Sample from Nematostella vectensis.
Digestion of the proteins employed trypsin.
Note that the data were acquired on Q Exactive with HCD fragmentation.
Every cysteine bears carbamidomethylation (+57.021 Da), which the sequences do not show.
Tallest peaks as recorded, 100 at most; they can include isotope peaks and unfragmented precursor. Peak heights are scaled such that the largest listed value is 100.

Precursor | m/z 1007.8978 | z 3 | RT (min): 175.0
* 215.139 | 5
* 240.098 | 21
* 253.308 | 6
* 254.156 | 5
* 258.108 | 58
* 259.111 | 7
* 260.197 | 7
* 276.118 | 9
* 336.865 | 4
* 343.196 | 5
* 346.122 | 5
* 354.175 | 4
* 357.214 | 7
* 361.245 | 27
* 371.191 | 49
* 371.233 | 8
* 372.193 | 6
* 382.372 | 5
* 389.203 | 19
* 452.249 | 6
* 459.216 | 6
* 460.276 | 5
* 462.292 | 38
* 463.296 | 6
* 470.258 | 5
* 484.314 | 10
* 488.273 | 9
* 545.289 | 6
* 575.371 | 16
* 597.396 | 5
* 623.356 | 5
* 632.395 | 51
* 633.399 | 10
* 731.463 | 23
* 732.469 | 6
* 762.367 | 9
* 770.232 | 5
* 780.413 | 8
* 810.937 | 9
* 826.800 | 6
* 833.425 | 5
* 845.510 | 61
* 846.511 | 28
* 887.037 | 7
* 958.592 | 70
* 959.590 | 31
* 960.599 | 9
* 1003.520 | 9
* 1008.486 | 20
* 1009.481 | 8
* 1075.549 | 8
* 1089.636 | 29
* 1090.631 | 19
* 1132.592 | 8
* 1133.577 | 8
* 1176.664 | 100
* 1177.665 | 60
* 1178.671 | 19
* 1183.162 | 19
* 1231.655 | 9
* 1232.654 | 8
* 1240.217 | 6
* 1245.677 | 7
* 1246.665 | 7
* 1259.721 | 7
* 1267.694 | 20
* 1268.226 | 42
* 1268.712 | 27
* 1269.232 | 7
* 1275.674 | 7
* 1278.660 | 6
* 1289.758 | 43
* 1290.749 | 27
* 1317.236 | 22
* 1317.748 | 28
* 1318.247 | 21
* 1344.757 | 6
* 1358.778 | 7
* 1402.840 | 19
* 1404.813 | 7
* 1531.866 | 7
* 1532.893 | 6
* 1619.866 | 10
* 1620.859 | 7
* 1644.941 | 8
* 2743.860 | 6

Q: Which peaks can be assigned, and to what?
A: 1176.66 y11, 958.59 y9, 845.51 y8, 1177.67 y11 isotope, 258.11 b3-H2O, 632.40 y6, 371.19 b4-H2O, 1289.76 y12, 462.29 y4, 959.59 y9 isotope, 1089.64 y10, 846.51 y8 isotope, 1317.75 y24++ isotope, 361.25 y3, 731.46 y7, 1317.24 y24++, 1318.25 y24++ 2nd isotope, 1267.69 y23++, 1178.67 y11 2nd isotope, 1402.84 y13, 389.20 b4, 1090.63 y10 isotope, 575.37 y5, 484.31 internal KLEI, 633.40 y6 isotope, 1619.87 b15, 960.60 y9 2nd isotope, 276.12 b3, 488.27 b5, 1644.94 y15, 1531.87 y14, 1620.86 b15 isotope, 259.11 b3-H2O isotope, 260.20 y2, 887.04 y16++, 357.21 internal SIVG, 372.19 b4-H2O isotope, 732.47 y7 isotope, 545.29 b6, 463.30 y4 isotope, 346.12 internal TDE, 470.26 b5-H2O, 460.28 a5, 215.14 internal LT

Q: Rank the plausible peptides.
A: STSIVGLTDEFVKLEILSMINVGLTTLK
How sure: firm

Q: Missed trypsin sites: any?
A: missed=1; after K13.

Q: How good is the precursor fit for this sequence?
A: Calculated m/z: 1007.8979; error: -0.1 ppm.

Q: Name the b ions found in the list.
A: b3, b4, b5, b6 and b15.